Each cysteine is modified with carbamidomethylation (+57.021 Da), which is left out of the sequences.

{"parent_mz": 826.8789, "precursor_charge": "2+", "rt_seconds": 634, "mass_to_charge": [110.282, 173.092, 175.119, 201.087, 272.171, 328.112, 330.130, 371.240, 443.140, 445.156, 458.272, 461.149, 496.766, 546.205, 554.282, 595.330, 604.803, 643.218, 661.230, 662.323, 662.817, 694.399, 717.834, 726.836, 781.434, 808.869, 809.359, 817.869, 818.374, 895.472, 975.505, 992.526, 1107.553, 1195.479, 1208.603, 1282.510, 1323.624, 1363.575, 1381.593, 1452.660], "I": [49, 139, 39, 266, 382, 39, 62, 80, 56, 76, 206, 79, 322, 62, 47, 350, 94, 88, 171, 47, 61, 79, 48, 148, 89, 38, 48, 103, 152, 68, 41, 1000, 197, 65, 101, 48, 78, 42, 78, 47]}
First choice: AEEDTDPNSVHSVPR [very strong, 99%]
Modifications: none | Chemical formula: C67H105N21O28 | Error: -0.3 ppm | Protein match: Fibulin-2 (Fbln2, G3V6X1) | Residues: 408-422 | Protein's organism: Rattus norvegicus | Observed mass: 1651.743 Da | Order not fixed by the main ion series: A1-E2
Assignments:
173.092  a2
175.119  y1
201.087  b2
272.171  y2
330.130  b3
371.240  y3
445.156  b4
458.272  y4
461.149  internal-EDTD
496.766  y9²⁺
546.205  b5
554.282  y10²⁺
595.330  y5
604.803  y11²⁺
643.218  b6-H2O
661.230  b6
662.323  y12²⁺
694.399  y6
717.834  y13-H2O²⁺
726.836  y13²⁺
781.434  y7
817.869  precursor-H2O²⁺
818.374  precursor-H2O²⁺ M+1
895.472  y8
975.505  y9-NH3
992.526  y9
1107.553  y10
1195.479  b11
1208.603  y11
1282.510  b12
1323.624  y12
1363.575  b13-H2O
1381.593  b13
1452.660  y13

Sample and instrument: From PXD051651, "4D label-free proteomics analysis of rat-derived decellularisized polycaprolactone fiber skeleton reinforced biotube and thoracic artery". The sample was obtained from Rattus norvegicus. Decellularized scaffolds trypsin-digested; peptides separated on EASY-nLC 1000 nano-UHPLC, NSI ionization, analysed label-free (4D) on Orbitrap Exploris 480. Conditions of this sample: material: decellularized polycaprolactone fiber reinforced biotube. Peptides were generated by digestion with trypsin. The peptide ions were fragmented by HCD.